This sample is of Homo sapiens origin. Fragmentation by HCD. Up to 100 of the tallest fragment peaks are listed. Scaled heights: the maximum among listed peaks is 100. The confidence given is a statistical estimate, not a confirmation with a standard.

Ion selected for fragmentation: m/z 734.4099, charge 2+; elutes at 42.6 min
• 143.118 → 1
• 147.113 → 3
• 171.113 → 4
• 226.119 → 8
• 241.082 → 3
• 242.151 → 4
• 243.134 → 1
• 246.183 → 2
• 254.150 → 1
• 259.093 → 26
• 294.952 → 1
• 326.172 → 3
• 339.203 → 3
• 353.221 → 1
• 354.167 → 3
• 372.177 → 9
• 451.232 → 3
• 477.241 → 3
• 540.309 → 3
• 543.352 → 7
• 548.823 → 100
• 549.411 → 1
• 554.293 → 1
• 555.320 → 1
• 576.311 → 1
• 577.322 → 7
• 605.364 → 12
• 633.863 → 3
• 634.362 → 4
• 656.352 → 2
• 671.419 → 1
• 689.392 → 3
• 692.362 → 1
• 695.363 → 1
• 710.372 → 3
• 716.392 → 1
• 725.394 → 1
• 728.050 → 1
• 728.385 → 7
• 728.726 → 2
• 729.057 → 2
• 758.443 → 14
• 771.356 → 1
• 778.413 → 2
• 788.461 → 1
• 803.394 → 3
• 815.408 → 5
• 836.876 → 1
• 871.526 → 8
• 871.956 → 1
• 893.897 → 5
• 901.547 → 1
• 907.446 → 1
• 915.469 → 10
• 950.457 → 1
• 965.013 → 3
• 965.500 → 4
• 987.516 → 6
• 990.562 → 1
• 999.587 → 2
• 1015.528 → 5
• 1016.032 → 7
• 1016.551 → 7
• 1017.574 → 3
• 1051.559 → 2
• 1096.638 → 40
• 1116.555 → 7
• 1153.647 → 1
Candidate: EEIPQISQPSIVK (0.99)
Modified residues: none
Error: +4.9 ppm
Backbone bonds with an ion: 8 of 12
Protein: PiggyBac transposable element-derived protein 1 (PGBD1, Q96JS3)
Residues: 718-730
Taxon: Homo sapiens
Order not fixed by the main ion series: S7-Q8, P9-I11
Peak identities: 147.113: y1 +K, 246.183: y2 +V, 543.352: y5 +PSI, 758.443: y7 +SQ, 871.526: y8 +I, 999.587: y9 +Q, 1096.638: y10 +P, 548.823: y10++, 605.364: y11++ +I, 259.093: b2 +EE, 372.177: b3 +I, 710.372: b6 +PQI, 540.309: y10-NH3++, 241.082: b2-H2O, 354.167: b3-H2O, 692.362: b6-H2O, 907.446: b8-H2O, 226.119: int. PQ, 242.151: int. QI, 243.134: int. EI, 339.203: int. IPQ, 554.293: int. PQISQ